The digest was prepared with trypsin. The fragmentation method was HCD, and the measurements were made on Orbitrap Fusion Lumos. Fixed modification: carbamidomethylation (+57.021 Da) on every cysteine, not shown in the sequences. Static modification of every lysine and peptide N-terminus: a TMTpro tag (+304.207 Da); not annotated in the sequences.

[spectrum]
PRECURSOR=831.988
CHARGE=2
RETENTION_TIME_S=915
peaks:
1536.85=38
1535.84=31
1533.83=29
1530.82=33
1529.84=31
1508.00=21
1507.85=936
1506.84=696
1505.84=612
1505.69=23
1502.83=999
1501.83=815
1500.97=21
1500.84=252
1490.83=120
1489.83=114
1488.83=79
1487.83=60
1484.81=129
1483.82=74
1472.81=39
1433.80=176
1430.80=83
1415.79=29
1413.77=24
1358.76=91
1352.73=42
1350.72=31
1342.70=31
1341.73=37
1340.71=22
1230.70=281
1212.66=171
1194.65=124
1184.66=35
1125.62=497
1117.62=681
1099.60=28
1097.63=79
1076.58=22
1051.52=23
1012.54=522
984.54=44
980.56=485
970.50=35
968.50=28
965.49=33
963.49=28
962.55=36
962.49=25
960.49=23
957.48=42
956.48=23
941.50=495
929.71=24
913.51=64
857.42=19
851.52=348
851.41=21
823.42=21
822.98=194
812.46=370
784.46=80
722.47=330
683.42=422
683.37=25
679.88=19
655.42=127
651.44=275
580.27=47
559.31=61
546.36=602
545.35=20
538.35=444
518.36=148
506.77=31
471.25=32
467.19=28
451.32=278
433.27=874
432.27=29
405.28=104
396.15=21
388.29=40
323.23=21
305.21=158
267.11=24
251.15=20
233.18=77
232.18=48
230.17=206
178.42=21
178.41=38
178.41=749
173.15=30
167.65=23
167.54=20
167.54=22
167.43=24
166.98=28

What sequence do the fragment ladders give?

The precursor m/z of 831.988 at charge 2+ translates to a neutral mass of 1661.961 Da.

y ions: C-terminus first, starting mass water plus a proton (19.018):
y1 451.32: +432.30 = K(+304.21)
y2 538.35: +87.03 = S
y3 651.44: +113.09 = L/I
y4 722.47: +71.03 = A
y5 851.52: +129.05 = E
y6 980.56: +129.04 = E
y7 1117.62: +137.06 = H
y8 1230.70: +113.08 = L/I
Intact peptide (MH+) less the final y ion: 432.27 = Q with the terminal +304.21

b ions read from the N-terminal end; the starting point is a proton (1.007):
b1 433.27: +432.26 = Q with the terminal +304.21
b2 546.36: +113.09 = L/I
b3 683.42: +137.06 = H
b4 812.46: +129.04 = E
b5 941.50: +129.04 = E
b6 1012.54: +71.04 = A
b7 1125.62: +113.08 = L/I
b8 1212.66: +87.04 = S
Remaining mass between the last b ion and MH+ - H2O: 432.30 = K(+304.21)

The peptide assignment is QIHEEALSK, for which the calculated mass is 1661.960 Da. The ladders do not distinguish L from I.

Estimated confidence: 99%
Fragment assignments: 451.32 is y1, 538.35 is y2, 651.44 is y3, 722.47 is y4, 851.52 is y5, 980.56 is y6, 1117.62 is y7, 559.31 is y7²⁺, 1230.70 is y8, 433.27 is b1, 546.36 is b2, 683.42 is b3, 812.46 is b4, 941.50 is b5, 471.25 is b5²⁺, 1012.54 is b6, 506.77 is b6²⁺, 1125.62 is b7, 1212.66 is b8, 962.55 is y6-H2O, 1099.60 is y7-H2O, 1194.65 is b8-H2O, 405.28 is a1, 518.36 is a2, 655.42 is a3, 784.46 is a4, 913.51 is a5, 984.54 is a6, 1097.63 is a7, 1184.66 is a8, 822.98 is prec-H2O²⁺, 251.15 is int IH, 267.11 is int HE, 396.15 is int HEE, 467.19 is int HEEA, 305.21 is whole tag